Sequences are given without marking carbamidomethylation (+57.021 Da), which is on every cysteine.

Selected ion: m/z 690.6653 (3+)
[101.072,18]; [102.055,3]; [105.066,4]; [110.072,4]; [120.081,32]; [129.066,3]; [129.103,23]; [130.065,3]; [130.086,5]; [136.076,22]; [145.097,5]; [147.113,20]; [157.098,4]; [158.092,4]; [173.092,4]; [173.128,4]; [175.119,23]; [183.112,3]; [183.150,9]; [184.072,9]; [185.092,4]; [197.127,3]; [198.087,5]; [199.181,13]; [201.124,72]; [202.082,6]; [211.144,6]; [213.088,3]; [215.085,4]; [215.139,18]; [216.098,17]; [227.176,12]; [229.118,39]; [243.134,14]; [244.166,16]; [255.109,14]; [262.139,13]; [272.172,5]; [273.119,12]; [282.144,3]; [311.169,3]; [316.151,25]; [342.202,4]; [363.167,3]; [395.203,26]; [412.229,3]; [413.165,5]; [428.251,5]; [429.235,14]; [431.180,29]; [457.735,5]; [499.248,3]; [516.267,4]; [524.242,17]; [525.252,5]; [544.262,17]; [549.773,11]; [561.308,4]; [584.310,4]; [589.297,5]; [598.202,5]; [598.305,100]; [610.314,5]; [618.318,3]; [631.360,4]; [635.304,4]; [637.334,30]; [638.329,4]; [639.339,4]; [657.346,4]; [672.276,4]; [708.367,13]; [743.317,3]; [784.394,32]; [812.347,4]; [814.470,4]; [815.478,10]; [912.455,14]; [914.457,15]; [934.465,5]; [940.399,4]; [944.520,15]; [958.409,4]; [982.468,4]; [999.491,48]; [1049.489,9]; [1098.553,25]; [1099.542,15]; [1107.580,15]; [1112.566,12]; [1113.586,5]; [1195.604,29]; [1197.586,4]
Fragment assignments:
- y1 +R, 175.119
- y3 +GY, 395.203
- y4 +E, 524.242
- y5 +L, 637.334
- y6 +F, 784.394
- y7 +Q, 912.455
- y8 +S, 999.491
- y9 +I, 1112.566
- b2 +LE, 243.134
- b6, 672.276
- b7 +A, 743.317
- b9 +SQ, 958.409
- y1-NH3, 158.092
- y8-NH3, 982.468
- b8-H2O, 812.347
- b9-H2O, 940.399
- a2, 215.139
- int. SQF, 363.167
- imm(Q), 101.072
- imm(E), 102.055
- imm(F), 120.081
- imm(Y), 136.076
Sequences that fit:
1. LEEGDQASQISQFLEGYR - almost certain
Modifications: none
Chemical formula: C89H136N24O33
Calculated mass: 2068.9702 Da
Error: +1.9 ppm
Share of listed intensity explained: 30%
Residues the ladder does not order: L1-E2, E3-Q6, S8-Q9, G16-Y17

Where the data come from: Protease for the digest: trypsin. The peptides were measured on Q Exactive.